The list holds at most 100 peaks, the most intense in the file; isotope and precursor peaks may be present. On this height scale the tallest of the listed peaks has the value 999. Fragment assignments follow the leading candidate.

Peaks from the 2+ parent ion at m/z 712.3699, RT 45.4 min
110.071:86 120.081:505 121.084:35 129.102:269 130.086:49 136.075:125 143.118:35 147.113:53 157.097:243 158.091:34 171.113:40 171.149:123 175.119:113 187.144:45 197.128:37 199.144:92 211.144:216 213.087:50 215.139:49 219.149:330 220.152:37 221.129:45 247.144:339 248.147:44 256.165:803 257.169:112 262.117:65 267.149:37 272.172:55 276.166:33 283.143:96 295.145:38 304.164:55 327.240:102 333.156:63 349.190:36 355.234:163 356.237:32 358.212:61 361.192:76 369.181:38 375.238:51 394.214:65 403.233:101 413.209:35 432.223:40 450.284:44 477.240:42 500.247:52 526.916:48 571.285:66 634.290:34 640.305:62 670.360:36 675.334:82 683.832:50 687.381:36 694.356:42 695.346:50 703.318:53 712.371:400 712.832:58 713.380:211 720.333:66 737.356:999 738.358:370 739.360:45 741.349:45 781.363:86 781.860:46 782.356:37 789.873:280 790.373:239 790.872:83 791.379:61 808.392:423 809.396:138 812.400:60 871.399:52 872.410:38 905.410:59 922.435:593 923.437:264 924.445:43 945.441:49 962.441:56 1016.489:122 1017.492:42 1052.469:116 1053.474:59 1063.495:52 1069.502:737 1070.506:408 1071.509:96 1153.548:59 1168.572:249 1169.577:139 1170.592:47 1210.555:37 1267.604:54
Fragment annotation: 175.119 y1 +R, 276.166 y2 +T, 477.240 y4 +SN, 640.305 y5 +Y, 737.356 y6 +P, 369.181 y6^2+, 808.392 y7 +A, 922.435 y8 +N, 1069.502 y9 +F, 1168.572 y10 +V, 157.097 b2 +GV, 256.165 b3 +V, 355.234 b4 +V, 687.381 b7 +FNA, 158.091 y1-NH3, 720.333 y6-NH3, 905.410 y8-NH3, 1052.469 y9-NH3, 670.360 b7-NH3, 129.102 a2, 327.240 a4, 712.371 prec^2+, 171.149 internal VV-CO, 199.144 internal VV, 219.149 internal VF-CO, 247.144 internal VF, 262.117 internal FN, 333.156 internal FNA, 432.223 internal VFNA, 120.081 immonium F, 136.075 immonium Y, 121.084 immonium F isotope, 220.152 internal VF-CO isotope, 248.147 internal VF isotope, 257.169 b3 isotope, 356.237 b4 isotope, 738.358 y6 isotope, 739.360 y6 2nd isotope, 809.396 y7 isotope, 923.437 y8 isotope, 924.445 y8 2nd isotope, 1053.474 y9-NH3 isotope, 1070.506 y9 isotope, 1071.509 y9 2nd isotope, 1169.577 y10 isotope
Call: GVVVFNAPYSNTR (very high, 99%)
Calculated mass: 1422.7256 Da
Intensity explained: 71%

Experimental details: Derived from Maribacter sp. MAR_2009_72. Sample conditions: strain: MAR_2009_72 (DSM 29384); material: cells; medium: HaHa_100V with 0.3 g/L casamino acids; treatment: galactose; dose: 2 g/L; time: harvest at OD600 0.25. The protease here was trypsin. Instrument used: Q Exactive HF. Fragmentation used: HCD.